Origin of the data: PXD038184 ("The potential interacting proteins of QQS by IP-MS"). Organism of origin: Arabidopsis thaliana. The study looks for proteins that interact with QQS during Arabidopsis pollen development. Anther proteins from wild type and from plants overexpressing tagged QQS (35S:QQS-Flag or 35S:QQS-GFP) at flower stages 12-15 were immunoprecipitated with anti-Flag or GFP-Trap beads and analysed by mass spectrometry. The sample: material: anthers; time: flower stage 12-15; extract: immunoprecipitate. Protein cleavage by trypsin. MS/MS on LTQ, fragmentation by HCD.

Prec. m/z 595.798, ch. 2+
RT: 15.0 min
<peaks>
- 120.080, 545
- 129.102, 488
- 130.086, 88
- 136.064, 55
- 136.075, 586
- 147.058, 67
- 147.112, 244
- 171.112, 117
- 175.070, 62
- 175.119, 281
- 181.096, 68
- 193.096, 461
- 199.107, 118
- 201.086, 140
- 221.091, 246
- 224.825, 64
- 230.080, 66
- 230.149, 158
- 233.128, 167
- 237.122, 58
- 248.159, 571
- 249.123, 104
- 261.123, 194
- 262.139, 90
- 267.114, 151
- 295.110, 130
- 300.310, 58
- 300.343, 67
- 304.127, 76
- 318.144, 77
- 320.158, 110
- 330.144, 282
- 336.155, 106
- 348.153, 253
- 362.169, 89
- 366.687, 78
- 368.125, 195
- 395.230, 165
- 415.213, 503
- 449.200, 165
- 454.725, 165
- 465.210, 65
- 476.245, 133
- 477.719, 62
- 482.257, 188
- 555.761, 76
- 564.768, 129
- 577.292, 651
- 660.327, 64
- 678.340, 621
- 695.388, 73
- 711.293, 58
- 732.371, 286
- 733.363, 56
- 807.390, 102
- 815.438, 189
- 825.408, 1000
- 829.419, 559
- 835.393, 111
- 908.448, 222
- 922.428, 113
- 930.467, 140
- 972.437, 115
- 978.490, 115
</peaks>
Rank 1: YPTPPAVC[Propionamide]SGK 70%
Measured neutral mass: 1189.581 Da
What each peak is:
147.11,y1 +K
465.21,y4 +C[Propionamide]SG
732.37,y7 +PAV
366.69,y7++
829.42,y8 +P
415.21,y8++
930.47,y9 +T
261.12,b2 +YP
362.17,b3 +T
129.10,y1-H2O
130.09,y1-NH3
233.13,a2
136.08,Imm-Y